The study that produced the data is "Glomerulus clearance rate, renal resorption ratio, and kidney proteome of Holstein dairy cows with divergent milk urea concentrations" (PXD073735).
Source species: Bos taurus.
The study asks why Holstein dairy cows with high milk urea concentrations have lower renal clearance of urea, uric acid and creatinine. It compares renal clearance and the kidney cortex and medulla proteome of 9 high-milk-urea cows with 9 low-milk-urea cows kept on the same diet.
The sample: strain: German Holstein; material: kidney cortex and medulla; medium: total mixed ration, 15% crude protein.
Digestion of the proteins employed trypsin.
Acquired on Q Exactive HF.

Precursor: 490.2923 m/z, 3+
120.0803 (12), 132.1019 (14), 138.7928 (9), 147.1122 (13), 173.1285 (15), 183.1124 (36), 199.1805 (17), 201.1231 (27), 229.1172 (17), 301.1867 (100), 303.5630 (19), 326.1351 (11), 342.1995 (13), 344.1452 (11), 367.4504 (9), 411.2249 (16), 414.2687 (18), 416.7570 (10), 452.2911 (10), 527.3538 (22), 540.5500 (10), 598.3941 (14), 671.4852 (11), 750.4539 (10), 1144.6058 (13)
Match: EVDILISTALIPGK [near certain, 99%]
Modified residues: none
Chemical formula: C67H117N15O21
Intensity explained: 54%
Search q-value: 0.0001
Protein: NAD(P) transhydrogenase, mitochondrial (NNT, P11024)
Position in protein: 310-323
Neutral mass: 1467.855 Da
Ion assignments:
ion	m/z
y1	147.11
a2	201.12
b2	229.12
y3	301.19
b3-18	326.14
int DIL	342.20
b3	344.15
y4	414.27
y5	527.35
y6	598.39